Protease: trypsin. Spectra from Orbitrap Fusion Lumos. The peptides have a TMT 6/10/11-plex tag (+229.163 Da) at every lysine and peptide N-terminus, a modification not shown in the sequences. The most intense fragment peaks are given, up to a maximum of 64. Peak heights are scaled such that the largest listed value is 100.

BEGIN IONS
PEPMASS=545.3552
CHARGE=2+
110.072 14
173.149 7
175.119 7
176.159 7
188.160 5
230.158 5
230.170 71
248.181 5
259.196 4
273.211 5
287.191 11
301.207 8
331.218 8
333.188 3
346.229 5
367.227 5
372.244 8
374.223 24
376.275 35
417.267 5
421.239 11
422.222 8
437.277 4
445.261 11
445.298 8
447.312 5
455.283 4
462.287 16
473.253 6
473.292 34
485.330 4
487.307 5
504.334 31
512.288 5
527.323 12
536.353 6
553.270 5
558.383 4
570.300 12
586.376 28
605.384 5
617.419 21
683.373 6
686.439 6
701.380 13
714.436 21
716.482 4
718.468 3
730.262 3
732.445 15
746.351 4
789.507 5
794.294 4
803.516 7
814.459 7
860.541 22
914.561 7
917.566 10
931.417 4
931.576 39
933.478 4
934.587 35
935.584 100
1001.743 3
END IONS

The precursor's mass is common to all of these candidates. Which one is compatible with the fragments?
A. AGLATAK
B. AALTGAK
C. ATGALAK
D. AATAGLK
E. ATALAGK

B fits best. For the b and y ions, the match counts are 5 for A, 11 for B, 5 for C, 8 for D and 8 for E.

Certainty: very high
Interpreted peaks:
| m/z | ion |
|---|---|
| 230.170 | intact tag |
| 273.211 | a1+ |
| 301.207 | b1+ |
| 372.244 | b2+ |
| 376.275 | y1+ |
| 447.312 | y2+ |
| 485.330 | b3+ |
| 487.307 | y3-NH3+ |
| 504.334 | y3+ |
| 536.353 | parent-H2O++ |
| 558.383 | a4+ |
| 586.376 | b4+ |
| 605.384 | y4+ |
| 686.439 | a6+ |
| 714.436 | b6+ |
| 718.468 | y5+ |
| 789.507 | y6+ |